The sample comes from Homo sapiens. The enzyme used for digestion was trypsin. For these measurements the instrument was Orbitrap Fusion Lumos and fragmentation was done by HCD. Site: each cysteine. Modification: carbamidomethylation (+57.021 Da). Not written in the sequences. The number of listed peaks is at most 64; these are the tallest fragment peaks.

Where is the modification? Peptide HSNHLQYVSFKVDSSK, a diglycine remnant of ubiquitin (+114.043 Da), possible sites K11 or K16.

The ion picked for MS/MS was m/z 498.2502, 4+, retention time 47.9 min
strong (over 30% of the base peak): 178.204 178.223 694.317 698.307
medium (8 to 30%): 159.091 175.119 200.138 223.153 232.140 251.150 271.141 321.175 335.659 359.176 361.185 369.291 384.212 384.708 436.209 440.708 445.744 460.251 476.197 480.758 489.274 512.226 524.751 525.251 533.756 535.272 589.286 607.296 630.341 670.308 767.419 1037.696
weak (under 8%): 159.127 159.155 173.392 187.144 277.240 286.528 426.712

Result: site K11, HSNHLQYVSFK(gg)VDSSK. Judged by y3 at 321.175, y4 at 436.209 and y5 at 535.272, the fit is to K11 and not to K16.

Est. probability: 0.99
Fragment matches: 321.175 y3, 359.176 b6^2+, 436.209 y4, 440.708 b7^2+, 476.197 b4, 524.751 b9-H2O^2+, 525.251 b9-NH3^2+, 533.756 b9^2+, 535.272 y5, 589.286 b5, 607.296 b10^2+